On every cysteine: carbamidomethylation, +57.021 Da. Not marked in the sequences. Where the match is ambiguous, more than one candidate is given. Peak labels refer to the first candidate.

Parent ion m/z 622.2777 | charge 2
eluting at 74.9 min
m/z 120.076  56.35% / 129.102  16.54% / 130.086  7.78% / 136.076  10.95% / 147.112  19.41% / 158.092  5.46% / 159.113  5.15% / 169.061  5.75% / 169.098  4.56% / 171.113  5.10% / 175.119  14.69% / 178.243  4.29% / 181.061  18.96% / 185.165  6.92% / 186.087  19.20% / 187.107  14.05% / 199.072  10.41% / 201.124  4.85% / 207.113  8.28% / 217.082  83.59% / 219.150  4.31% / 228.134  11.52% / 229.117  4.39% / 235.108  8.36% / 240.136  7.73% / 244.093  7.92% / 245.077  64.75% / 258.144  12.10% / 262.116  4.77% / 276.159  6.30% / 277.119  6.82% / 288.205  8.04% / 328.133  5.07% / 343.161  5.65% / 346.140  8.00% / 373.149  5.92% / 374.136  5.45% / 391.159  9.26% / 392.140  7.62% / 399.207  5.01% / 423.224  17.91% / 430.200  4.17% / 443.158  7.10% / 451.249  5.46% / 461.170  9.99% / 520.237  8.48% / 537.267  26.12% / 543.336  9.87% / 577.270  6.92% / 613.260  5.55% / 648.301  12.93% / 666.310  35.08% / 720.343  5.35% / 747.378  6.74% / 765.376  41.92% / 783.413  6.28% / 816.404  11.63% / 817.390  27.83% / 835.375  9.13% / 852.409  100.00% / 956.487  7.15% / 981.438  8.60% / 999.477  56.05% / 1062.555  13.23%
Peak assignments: 147.112 y1+ +K | 423.224 y3+ +FE | 537.267 y4+ +N | 666.310 y5+ +E | 765.376 y6+ +V | 852.409 y7+ +S | 999.477 y8+ +F | 245.077 b2+ +DE | 129.102 y1-H2O+ | 130.086 y1-NH3+ | 258.144 y2-H2O+ | 520.237 y4-NH3+ | 648.301 y5-H2O+ | 835.375 y7-NH3+ | 374.136 b3-H2O+ | 461.170 b4-H2O+ | 217.082 a2+ | 159.113 int. SV-CO | 169.098 int. SV-H2O | 187.107 int. SV | 201.124 int. VE-CO | 207.113 int. FS-CO | 229.117 int. VE | 235.108 int. FS | 244.093 int. EN | 277.119 int. EF | 343.161 int. VEN | 373.149 int. ENF-H2O | 391.159 int. ENF
What it could be:
1. DEFSVENFEK	0.99
Modified residues: none
Elemental formula: C55H78N12O21
Monoisotopic mass: 1242.5404 Da
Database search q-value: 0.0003
Source protein: Protein disulfide-isomerase (g.28161, A0A1B6EMG6)
Residues whose order the peaks leave open: D1-E2, F8-E9

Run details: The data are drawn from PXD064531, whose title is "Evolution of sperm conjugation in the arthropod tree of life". The sample: organism: Cuerna striata; material: spermatostyles (pooled from several males); extract: SDS-PAGE gel slice, in-gel tryptic digest; fraction: gel slice 3. The digestion used trypsin. Spectra were acquired on Orbitrap Fusion Lumos.